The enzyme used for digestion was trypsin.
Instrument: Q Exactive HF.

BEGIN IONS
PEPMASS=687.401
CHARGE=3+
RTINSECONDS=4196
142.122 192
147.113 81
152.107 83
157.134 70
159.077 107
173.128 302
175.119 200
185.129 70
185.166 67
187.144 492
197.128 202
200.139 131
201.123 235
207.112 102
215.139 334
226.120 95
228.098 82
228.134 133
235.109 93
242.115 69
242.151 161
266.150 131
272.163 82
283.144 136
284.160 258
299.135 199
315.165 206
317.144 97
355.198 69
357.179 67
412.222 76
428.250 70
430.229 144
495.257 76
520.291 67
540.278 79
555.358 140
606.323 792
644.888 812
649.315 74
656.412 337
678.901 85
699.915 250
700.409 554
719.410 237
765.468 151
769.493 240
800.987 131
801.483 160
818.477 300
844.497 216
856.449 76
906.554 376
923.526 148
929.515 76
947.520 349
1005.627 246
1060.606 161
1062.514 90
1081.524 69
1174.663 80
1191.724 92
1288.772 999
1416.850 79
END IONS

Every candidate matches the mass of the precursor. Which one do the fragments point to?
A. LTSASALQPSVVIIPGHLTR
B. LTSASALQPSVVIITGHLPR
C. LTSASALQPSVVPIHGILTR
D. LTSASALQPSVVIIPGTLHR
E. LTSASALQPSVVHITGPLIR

LTSASALQPSVVHITGPLIR (E). The counts of b and y ions that match are 12 for A, 12 for B, 12 for C, 12 for D and 15 for E.

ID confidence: 99%
Interpreted peaks: [(175.119, "y1"), (555.358, "y5"), (656.412, "y6"), (769.493, "y7"), (906.554, "y8"), (1005.627, "y9"), (1191.724, "y11"), (1288.772, "y12"), (644.888, "y12(2+)"), (1416.850, "y13"), (765.468, "y14(2+)"), (800.987, "y15(2+)"), (844.497, "y16(2+)"), (923.526, "y18(2+)"), (215.139, "b2"), (699.915, "y13-18(2+)"), (700.409, "y13-17(2+)"), (197.128, "b2-18"), (284.160, "b3-18"), (355.198, "b4-18"), (187.144, "a2"), (157.134, "internal AL-28"), (159.077, "internal SA"), (185.129, "internal AL"), (226.120, "internal QP"), (242.151, "internal LQ"), (272.163, "internal SAL"), (317.144, "internal SASA"), (412.222, "internal QPSV"), (520.291, "internal PSVVH"), (801.483, "y15(2+) iso1")]